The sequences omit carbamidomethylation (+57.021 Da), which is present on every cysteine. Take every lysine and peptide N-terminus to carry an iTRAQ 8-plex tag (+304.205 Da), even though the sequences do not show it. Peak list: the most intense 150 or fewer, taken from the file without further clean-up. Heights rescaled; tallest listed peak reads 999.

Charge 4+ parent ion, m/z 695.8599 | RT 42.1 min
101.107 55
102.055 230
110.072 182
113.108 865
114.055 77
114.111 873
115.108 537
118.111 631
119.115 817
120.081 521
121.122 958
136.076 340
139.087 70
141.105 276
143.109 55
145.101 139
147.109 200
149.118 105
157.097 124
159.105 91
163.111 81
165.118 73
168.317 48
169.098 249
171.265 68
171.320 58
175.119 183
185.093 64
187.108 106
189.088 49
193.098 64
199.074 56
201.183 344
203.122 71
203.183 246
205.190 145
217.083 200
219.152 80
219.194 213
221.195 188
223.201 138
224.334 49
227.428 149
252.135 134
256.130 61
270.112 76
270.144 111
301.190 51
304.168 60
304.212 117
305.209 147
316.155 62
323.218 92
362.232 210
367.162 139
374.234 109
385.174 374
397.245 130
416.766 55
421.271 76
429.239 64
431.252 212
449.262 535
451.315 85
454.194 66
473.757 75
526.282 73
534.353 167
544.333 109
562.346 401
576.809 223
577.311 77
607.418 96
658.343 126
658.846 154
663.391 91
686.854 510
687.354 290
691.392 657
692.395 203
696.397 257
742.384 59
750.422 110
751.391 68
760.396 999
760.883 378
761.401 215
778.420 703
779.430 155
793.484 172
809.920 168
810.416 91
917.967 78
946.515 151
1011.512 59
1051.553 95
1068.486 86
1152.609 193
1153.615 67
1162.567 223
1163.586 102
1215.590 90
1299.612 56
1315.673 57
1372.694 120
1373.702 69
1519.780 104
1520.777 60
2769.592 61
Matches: {"GSLESPATDVFGYTEEGEKR": "99%"}
Formula: C107[13C]14H190N30[15N]2O42; Monoisotopic mass: 2779.4126 Da; Share of listed intensity explained: 70%; Cleavages seen: 15 of 19; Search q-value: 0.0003
Ion assignments: 175.12 -> y1 | 607.42 -> y2 | 304.21 -> y2^2 | 793.48 -> y4 | 397.25 -> y4^2 | 1051.55 -> y6 | 526.28 -> y6^2 | 1152.61 -> y7 | 576.81 -> y7^2 | 1315.67 -> y8 | 658.34 -> y8^2 | 1372.69 -> y9 | 686.85 -> y9^2 | 1519.78 -> y10 | 760.40 -> y10^2 | 809.92 -> y11^2 | 917.97 -> y13^2 | 362.23 -> b1 | 449.26 -> b2 | 562.35 -> b3 | 691.39 -> b4 | 778.42 -> b5 | 946.52 -> b7 | 1162.57 -> b9 | 751.39 -> y10-18^2 | 431.25 -> b2-18 | 544.33 -> b3-18 | 421.27 -> a2 | 534.35 -> a3 | 663.39 -> a4 | 750.42 -> a5 | 157.10 -> int. SP-28 | 169.10 -> int. PA | 185.09 -> int. SP | 189.09 -> int. ES-28 | 217.08 -> int. ES | 252.14 -> int. PAT-18 | 256.13 -> int. SPA | 270.14 -> int. PAT | 385.17 -> int. ESPA | 102.06 -> imm. E | 136.08 -> imm. Y | 113.11 -> reporter ion | 114.11 -> reporter ion | 115.11 -> reporter ion | 118.11 -> reporter ion | 119.12 -> reporter ion | 121.12 -> reporter ion | 577.31 -> y7^2 M+1 | 658.85 -> y8^2 M+1 | 687.35 -> y9^2 M+1 | 692.40 -> b4 M+1 | 779.43 -> b5 M+1 | 810.42 -> y11^2 M+1 | 1153.62 -> y7 M+1 | 1373.70 -> y9 M+1 | 1520.78 -> y10 M+1

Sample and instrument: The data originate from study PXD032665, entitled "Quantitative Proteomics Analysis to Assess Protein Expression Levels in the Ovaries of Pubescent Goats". Material from Capra hircus was analysed. Conditions of this sample: strain: Anhui white goat; material: ovary; itraq mix: prepubertal and pubertal ovaries. Enzyme used for proteolysis: trypsin. The experiment used Q Exactive HF as its mass spectrometer.